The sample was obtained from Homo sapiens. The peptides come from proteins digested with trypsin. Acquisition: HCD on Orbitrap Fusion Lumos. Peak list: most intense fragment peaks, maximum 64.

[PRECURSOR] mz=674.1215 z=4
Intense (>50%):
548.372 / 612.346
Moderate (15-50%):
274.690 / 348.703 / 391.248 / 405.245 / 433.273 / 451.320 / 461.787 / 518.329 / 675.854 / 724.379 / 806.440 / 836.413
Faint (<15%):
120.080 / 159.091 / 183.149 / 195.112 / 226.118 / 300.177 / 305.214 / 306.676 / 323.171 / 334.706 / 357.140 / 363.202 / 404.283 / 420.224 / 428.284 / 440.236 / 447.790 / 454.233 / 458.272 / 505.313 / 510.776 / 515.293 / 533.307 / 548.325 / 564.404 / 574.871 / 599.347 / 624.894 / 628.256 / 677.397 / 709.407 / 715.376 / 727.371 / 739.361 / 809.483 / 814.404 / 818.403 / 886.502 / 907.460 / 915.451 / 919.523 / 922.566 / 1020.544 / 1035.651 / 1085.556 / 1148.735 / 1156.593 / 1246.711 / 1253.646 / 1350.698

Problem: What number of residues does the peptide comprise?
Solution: Residue count: 23.

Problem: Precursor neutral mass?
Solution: Applying (m/z − 1.00728) × 4 yields 2692.457 Da.

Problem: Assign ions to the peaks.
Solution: 226.118 -> internal-PAG; 305.214 -> intact tag; 306.676 -> y6²⁺; 323.171 -> internal-PPAG; 357.140 -> internal-SDPG; 363.202 -> internal-PPPA; 420.224 -> internal-PPPAG; 433.273 -> b1; 458.272 -> y4; 515.293 -> y5; 533.307 -> internal-PPPAGL; 599.347 -> b3-H3PO4; 612.346 -> y6; 675.854 -> y14²⁺; 715.376 -> y15-H2O²⁺; 724.379 -> y15²⁺; 727.371 -> y7; 809.483 -> b5-H3PO4; 814.404 -> y8; 907.460 -> b5; 915.451 -> y9; 922.566 -> b6-H3PO4; 1020.544 -> b6; 1035.651 -> b7-H3PO4; 1085.556 -> y11; 1148.735 -> b8-H3PO4; 1156.593 -> y12; 1246.711 -> b8; 1253.646 -> y13; 1350.698 -> y14

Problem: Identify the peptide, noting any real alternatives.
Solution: [TMTpro]-QPS[Phospho]PLLLLPPPAGLTSDPGPSVR
Certainty: confident

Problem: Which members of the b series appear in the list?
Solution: b1, b5, b6 and b8.

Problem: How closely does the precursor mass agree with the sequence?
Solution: theoretical_mz=674.1204; error=+1.6 ppm.

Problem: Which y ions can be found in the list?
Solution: y4, y5, y6, y7, y8, y9, y11, y12, y13, y14 and y15.